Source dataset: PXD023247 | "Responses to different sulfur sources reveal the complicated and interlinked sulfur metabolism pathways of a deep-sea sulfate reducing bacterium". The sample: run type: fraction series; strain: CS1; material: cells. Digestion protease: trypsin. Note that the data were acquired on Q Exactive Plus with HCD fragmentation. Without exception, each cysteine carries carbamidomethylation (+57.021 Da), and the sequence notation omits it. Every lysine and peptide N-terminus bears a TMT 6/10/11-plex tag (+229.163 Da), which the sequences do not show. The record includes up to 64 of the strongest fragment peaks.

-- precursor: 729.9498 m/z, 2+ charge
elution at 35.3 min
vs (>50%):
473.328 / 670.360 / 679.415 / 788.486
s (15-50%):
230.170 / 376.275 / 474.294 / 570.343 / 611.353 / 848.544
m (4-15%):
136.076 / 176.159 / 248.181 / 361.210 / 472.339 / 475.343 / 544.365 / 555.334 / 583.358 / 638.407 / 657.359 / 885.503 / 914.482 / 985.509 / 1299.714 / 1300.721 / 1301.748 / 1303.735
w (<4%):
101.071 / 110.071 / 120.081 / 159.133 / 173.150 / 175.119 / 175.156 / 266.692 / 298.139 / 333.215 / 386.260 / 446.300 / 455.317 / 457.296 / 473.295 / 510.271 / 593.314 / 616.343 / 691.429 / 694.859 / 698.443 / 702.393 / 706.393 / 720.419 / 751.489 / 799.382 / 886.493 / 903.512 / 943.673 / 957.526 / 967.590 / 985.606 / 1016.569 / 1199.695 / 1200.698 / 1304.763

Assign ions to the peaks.
110.071 (H immonium), 136.076 (Y immonium), 230.170 (intact tag), 333.215 (a1), 361.210 (b1), 376.275 (y1), 446.300 (a2), 474.294 (b2), 475.343 (y2), 583.358 (a3), 611.353 (b3), 638.407 (y3), 751.489 (y4), 848.544 (y5), 985.606 (y6)

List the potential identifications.
MLHPLYVK [confident]

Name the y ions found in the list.
y1, y2, y3, y4, y5 and y6.